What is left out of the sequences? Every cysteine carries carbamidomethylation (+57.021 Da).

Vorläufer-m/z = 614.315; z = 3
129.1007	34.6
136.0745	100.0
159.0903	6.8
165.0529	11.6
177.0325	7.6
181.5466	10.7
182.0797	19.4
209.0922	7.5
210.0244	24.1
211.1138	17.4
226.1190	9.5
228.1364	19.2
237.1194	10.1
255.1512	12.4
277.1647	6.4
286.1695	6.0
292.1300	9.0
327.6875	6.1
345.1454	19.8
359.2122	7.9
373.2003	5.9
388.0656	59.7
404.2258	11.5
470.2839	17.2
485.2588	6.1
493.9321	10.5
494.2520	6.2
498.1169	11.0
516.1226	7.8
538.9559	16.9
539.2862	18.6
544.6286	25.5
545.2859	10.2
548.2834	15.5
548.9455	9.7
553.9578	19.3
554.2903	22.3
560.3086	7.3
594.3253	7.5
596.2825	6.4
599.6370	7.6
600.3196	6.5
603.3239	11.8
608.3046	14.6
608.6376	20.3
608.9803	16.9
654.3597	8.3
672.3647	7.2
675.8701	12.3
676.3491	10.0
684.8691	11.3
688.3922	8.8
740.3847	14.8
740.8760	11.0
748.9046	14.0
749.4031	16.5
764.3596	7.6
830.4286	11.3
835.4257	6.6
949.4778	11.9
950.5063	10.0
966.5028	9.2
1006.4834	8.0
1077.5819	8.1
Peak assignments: y1 +Y at 182.0797, y2 +Y at 345.1454, y5 +KYQ at 764.3596, y7 +NK at 1006.4834, b4 at 470.2839, b5^2+ +T at 286.1695, b6 +T at 672.3647, b7 +Y at 835.4257, b8 +N at 949.4778, b9 +K at 1077.5819, b9^2+ at 539.2862, b11^2+ +KY at 684.8691, b12^2+ +Q at 748.9046, b13^2+ +Y at 830.4286, b2-NH3 at 211.1138, b5-H2O^2+ at 277.1647, b6-H2O at 654.3597, b6-H2O^2+ at 327.6875, b10-H2O^2+ at 594.3253, b11-H2O^2+ at 675.8701, b11-NH3^2+ at 676.3491, b12-NH3^2+ at 740.3847, prec-H2O^3+ at 608.3046, prec-NH3^3+ at 608.6376, imm(Y) at 136.0745, b12^2+ M+1 at 749.4031
Interpretation: ARNKTTYNKKYQYY - very high, 99%
Calculated monoisotopic mass: 1839.9268 Da
Cleavages seen: 9 of 13
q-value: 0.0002
Protein's organism: Homo sapiens
Measured neutral mass: 1839.923 Da

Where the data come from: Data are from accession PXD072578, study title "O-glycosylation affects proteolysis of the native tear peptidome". The sample under study is from Homo sapiens. The analysis was done without digesting the sample with a protease. The spectra come from Orbitrap Eclipse, and fragmentation was by HCD.